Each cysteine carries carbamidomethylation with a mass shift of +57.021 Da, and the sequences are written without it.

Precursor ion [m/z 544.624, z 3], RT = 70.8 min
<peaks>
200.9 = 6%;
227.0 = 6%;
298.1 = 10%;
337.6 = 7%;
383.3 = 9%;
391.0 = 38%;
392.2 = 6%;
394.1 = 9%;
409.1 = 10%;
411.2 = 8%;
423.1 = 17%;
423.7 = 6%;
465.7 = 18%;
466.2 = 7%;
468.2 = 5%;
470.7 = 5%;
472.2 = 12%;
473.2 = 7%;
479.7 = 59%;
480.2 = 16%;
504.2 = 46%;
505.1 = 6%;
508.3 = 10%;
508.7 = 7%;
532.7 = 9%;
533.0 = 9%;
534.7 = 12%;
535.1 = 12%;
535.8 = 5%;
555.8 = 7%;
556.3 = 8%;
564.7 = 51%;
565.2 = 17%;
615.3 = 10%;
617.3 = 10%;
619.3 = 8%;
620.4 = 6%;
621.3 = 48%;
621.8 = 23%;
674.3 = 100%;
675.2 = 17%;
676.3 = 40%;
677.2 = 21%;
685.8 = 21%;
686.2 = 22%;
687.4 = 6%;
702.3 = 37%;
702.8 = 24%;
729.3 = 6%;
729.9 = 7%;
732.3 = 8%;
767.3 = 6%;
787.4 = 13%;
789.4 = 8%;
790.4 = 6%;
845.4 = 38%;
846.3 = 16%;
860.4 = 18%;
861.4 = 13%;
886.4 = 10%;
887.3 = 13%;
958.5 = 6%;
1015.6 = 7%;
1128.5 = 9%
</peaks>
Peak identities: y3 at 391.0; y4 at 504.2; y5 at 617.3; y6 at 674.3; y6^2 at 337.6; y7 at 787.4; y7^2 at 394.1; b7 at 732.3; b8 at 845.4; b8^2 at 423.1; b9 at 958.5; b9^2 at 479.7; b10^2 at 508.7; b11 at 1128.5; b11^2 at 564.7; b12^2 at 621.3; b13^2 at 686.2; b14^2 at 729.3; b5-NH3 at 472.2; b9-H2O^2 at 470.7; b11-H2O^2 at 555.8; y3 M+1 at 392.2; y4 M+1 at 505.1; y6 M+1 at 675.2; b8 M+1 at 846.3
Proposed sequence: KGDTSENLIGLLESR
Reliability: 99%
PTMs: none
Elemental formula: C68H118N20O26
Intensity explained: 54%
Bond coverage: 8 of 14
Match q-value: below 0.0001
Observed mass: 1630.850 Da
Order not fixed by the main ion series: K1-N7

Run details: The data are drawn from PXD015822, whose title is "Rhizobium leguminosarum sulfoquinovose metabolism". Organism of origin: Rhizobium cf. leguminosarum. Experimental condition: material: whole cell lysate; treatment: sulfoquinovose. Enzyme used for proteolysis: trypsin. Mass spectrometer: LTQ Orbitrap Elite. Fragmentation method: CID. Fragments were measured at unit resolution, so match them within 0.5 m/z.